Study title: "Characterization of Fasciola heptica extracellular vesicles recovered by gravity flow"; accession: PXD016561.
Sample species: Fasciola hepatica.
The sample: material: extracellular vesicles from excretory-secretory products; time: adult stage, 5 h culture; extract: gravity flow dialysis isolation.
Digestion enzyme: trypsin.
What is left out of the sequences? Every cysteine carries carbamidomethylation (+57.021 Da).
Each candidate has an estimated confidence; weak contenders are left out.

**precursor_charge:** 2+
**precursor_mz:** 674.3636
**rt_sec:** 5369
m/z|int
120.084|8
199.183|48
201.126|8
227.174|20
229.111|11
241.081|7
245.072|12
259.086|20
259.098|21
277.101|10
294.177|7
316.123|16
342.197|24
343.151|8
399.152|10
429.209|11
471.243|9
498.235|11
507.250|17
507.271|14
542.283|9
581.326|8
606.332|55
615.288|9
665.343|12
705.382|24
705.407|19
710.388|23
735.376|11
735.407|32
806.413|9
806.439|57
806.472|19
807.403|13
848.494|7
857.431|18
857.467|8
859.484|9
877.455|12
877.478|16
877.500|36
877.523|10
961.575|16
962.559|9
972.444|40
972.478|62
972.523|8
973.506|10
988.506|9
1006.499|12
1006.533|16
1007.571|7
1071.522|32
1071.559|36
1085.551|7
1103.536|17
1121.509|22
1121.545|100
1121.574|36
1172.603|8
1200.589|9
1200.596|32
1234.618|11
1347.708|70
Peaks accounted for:
507.25 → y4
606.33 → y5 +V
705.41 → y6 +V
806.44 → y7 +T
877.48 → y8 +A
1006.53 → y9 +E
1121.55 → y10 +D
1234.62 → y11 +L
227.17 → b2 +LL
342.20 → b3 +D
471.24 → b4 +E
542.28 → b5 +A
859.48 → y8-H2O
988.51 → y9-H2O
1103.54 → y10-H2O
199.18 → a2
1347.71 → prec
Likeliest peptide: LLDEATVVCSLK (0.99)
PTMs: only the fixed ones
Calculated mass: 1346.7116 Da
Matched intensity: 40%
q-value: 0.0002
Protein: Synaptotagmin-2 (D915_002984, A0A2H1CLA5)
Order taken from the database: C9-K12